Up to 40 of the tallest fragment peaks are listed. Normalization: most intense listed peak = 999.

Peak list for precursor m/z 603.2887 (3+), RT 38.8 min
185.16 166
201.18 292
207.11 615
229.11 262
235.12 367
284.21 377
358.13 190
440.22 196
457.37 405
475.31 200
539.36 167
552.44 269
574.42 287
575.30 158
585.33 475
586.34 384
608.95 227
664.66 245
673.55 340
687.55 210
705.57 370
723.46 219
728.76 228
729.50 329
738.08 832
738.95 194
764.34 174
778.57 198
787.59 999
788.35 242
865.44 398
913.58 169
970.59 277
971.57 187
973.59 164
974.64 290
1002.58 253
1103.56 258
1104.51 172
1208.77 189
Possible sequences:
- AYVEEITHTLEEMSR (secure, 99%)
Modified residues: none
Elemental formula: C77H122N20O28S
Mass error: -0.9 ppm
Share of listed intensity explained: 46%
Stretches of unproven order: A1-Y2, L10-R15
Annotation: 764.34 is y6; 865.44 is y7; 1002.58 is y8; 1103.56 is y9; 552.44 is y9^2; 608.95 is y10^2; 673.55 is y11^2; 738.08 is y12^2; 787.59 is y13^2; 235.12 is b2; 705.57 is b6; 778.57 is y13-H2O^2; 207.11 is a2; 1104.51 is y9 13C

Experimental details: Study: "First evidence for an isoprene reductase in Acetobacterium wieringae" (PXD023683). Sample details: organism: enrichment culture (Acetobacterium wieringae and Comamonas sp.); material: cells; medium: H2/bicarbonate minimal medium; treatment: isoprene; time: 10 days. Proteins were proteolysed with trypsin. MS instrument: Orbitrap Fusion Lumos | fragmentation: HCD. Fragment masses are of low resolution, good to about 0.5 m/z.